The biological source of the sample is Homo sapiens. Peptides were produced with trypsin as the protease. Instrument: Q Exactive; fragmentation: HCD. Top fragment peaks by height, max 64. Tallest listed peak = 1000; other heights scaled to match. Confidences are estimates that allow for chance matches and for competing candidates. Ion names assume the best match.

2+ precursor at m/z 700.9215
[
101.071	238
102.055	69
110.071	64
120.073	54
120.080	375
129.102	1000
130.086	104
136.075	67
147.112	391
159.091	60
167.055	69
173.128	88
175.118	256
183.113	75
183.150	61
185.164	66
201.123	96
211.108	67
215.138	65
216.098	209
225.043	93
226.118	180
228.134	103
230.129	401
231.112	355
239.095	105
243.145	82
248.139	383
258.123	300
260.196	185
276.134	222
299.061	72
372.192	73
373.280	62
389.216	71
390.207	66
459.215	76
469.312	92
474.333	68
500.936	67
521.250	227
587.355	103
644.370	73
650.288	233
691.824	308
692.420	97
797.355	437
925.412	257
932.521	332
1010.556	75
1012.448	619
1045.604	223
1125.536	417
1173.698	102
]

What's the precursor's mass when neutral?
The value is 1399.828 Da, the product of (m/z − 1.00728) and 2.

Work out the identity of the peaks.
y_1 at 147.112, y_2 at 260.196, y_3 at 373.280, y_4 at 474.333, y_8 at 932.521, y_9 at 1045.604, y_10 at 1173.698, y_10^2+ at 587.355, y_11^2+ at 644.370, b_2 at 228.134, b_4 at 469.312, y_1-H2O at 129.102, y_1-NH3 at 130.086, b_2-NH3 at 211.108, b_9-H2O at 1010.556, precursor-NH3^2+ at 692.420, immonium E at 102.055

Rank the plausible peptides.
1. LNKLEDTITLIK [99%]

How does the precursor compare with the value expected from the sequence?
From the calculated m/z, 700.9216, an error of -0.1 ppm follows.

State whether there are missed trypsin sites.
Missed sites: 1, after K3.

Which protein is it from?
Protein arginine N-methyltransferase 3 (PRMT3, O60678), residues 299 to 310.